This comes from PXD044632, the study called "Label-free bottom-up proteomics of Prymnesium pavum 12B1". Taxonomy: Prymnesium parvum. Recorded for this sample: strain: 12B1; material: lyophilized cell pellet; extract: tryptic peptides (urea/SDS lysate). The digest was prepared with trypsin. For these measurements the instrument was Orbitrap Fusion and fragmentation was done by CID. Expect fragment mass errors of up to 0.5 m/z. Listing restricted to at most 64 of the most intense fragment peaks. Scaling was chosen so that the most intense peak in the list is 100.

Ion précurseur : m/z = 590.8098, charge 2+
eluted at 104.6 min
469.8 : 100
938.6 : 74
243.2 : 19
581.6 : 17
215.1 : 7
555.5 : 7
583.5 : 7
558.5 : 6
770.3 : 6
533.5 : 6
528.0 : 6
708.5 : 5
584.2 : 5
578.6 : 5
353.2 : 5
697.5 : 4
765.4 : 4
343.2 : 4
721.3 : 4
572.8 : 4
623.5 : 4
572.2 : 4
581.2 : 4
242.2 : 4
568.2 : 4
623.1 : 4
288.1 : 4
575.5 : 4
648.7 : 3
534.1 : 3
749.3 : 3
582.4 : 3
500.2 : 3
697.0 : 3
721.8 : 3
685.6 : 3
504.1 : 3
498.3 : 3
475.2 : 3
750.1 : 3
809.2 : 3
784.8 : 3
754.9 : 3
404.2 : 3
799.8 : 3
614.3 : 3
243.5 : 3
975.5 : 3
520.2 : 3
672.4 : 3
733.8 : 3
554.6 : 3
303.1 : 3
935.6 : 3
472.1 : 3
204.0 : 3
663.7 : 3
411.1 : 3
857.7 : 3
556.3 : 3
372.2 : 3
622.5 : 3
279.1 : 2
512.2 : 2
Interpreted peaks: 288.1 = y2, 623.5 = y5, 938.6 = y8, 469.8 = y8²⁺, 243.2 = b2, 581.6 = precursor-H2O²⁺
Proposed peptides:
- IEPAFMFGLR - 95%
PTMs: none
Chemical formula: C56H85N13O13S
Monoisotopic mass: 1179.6111 Da
Precursor error: -5.1 ppm
Share of listed intensity explained: 51%
Bonds covered: 3 of 9
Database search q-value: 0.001
Stretches of unproven order: I1-E2, P3-F5, M6-G8, L9-R10